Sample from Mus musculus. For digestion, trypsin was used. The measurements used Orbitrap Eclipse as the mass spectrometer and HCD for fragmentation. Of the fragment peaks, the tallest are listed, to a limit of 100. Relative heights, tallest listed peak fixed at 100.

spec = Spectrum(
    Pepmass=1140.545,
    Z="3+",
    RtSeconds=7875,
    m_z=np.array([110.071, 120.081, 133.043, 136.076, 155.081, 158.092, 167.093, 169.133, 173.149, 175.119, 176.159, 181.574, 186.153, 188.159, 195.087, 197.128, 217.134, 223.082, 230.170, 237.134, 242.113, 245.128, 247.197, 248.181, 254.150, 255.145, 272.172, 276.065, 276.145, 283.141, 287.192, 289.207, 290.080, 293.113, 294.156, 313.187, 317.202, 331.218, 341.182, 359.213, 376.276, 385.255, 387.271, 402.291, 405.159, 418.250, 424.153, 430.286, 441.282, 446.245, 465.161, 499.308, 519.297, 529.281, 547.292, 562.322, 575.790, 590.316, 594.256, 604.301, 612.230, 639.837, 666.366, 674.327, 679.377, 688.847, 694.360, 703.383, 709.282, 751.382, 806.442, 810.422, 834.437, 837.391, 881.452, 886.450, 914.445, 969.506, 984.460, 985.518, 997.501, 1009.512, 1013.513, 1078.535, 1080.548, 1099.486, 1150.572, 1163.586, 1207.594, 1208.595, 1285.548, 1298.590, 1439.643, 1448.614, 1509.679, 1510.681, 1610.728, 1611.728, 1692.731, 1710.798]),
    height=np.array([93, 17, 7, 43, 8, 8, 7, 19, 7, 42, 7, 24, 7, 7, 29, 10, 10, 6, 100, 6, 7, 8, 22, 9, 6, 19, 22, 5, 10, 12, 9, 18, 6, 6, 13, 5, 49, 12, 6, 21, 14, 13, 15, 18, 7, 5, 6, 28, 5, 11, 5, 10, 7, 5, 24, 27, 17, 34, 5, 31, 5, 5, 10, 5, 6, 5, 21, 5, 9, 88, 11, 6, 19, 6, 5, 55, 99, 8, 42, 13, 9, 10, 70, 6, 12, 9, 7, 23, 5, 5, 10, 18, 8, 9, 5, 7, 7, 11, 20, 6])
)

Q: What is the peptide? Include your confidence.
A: {"(+229.16)-ESTFGYVHGVSGPVVTAC(+57.02)DM(+15.99)AGAAMYELVR": 0.99}

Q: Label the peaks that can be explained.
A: tag ion at 230.170; b_6 at 914.445; Imm-H at 110.071; b_5 at 751.382; b_7 at 1013.513; a_6 at 886.450; Imm-Y at 136.076; y_1 at 175.119; b_9++ at 604.301; internal HG at 195.087; b_3 at 547.292; y_11-CH4SO at 1163.586; b_1 at 359.213; b_4 at 694.360; internal PV-CO at 169.133; Imm-F at 120.081; b_8++ at 575.790; y_3 at 387.271; internal VHG at 294.156; a_7 at 985.518; a_1 at 331.218; y_10 at 1080.548; b_2 at 446.245; y_15-CH4SO isotope at 1611.728; internal PV at 197.128; y_9 at 1009.512; a_4 at 666.366; internal GP at 155.081; y_1-NH3 at 158.092; a_3 at 519.297; y_14-CH4SO isotope at 1510.681; Imm-C(cam) at 133.043; internal HG-CO at 167.093; internal SGP at 242.113; y_15-CH4SO at 1610.728; b_8 at 1150.572; internal YE at 293.113; internal VH at 237.134; internal GPV at 254.150; y_6 at 810.422; internal VSGP at 341.182; internal MYE at 424.153; y_5 at 679.377; b_3-H2O at 529.281; internal C(+57.02)D at 276.065; b_9 isotope at 1208.595; y_14-CH4SO at 1509.679; y_7 at 881.452; a_2 at 418.250; b_9 at 1207.594
Probable second peptide in the scan: (+229.16)-SLC(+57.02)PFYGEDFYC(+57.02)EIPR (2+), giving y_2 at 272.172; y_3 at 385.255; b_2 at 430.286; b_3 at 590.316; y_5 at 674.327; b_5 at 834.437; y_6 at 837.391; y_7 at 984.460; b_6 at 997.501; y_8 at 1099.486; y_10 at 1285.548; b_9 at 1298.590; y_11 at 1448.614; y_13 at 1692.731